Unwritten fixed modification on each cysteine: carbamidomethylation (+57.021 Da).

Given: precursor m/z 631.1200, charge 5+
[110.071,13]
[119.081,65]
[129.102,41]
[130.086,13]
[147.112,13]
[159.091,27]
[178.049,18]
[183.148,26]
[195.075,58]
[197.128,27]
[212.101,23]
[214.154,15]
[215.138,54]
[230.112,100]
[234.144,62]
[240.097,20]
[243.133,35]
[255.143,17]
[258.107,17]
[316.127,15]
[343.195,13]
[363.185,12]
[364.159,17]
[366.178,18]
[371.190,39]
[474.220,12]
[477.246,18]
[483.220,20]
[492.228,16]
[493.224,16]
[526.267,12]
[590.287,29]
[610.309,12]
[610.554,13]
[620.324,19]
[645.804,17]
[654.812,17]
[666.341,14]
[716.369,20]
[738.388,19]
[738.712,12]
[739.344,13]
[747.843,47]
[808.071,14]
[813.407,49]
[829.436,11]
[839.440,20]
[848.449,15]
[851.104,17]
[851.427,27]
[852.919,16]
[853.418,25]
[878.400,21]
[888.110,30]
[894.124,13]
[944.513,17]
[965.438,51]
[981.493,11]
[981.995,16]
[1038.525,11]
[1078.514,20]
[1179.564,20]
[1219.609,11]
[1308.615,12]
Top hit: TQLEQLPEHIKEPIWETLSEEKEESK picked at isotope +1, highly likely, 90%
Theoretical neutral mass: 3149.5768 Da | Intensity explained: 69% | Protein: Small ribosomal subunit protein uS10m (MRPS10, P82664) | Organism: Homo sapiens | Precursor neutral mass: 3150.564 Da (M+1 peak)
What each peak is: 147.112 y1; 234.144 y2; 363.185 y3; 492.228 y4; 620.324 y5; 878.400 y7; 965.438 y8; 483.220 y8²⁺; 1078.514 y9; 1179.564 y10; 590.287 y10²⁺; 1308.615 y11; 654.812 y11²⁺; 747.843 y12²⁺; 852.919 y14²⁺; 981.493 y16²⁺; 1219.609 y20²⁺; 813.407 y20³⁺; 851.104 y21³⁺; 230.112 b2; 343.195 b3; 129.102 y1-H2O; 130.086 y1-NH3; 474.220 y4-H2O; 366.178 y6-H2O²⁺; 645.804 y11-H2O²⁺; 739.344 y12-NH3²⁺; 212.101 b2-H2O; 197.128 TL-H2O internal; 215.138 TL internal; 240.097 EQ-H2O internal; 243.133 LE internal; 258.107 EQ internal; 316.127 WE internal; 364.159 PEH internal; 371.190 QLE internal; 477.246 LPEH internal; 526.267 EPIW internal; 110.071 immonium H; 159.091 immonium W; 853.418 y14²⁺+i; 981.995 y16²⁺+i

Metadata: The analysed material came from Homo sapiens. Proteolysis was carried out with trypsin. These are HCD spectra.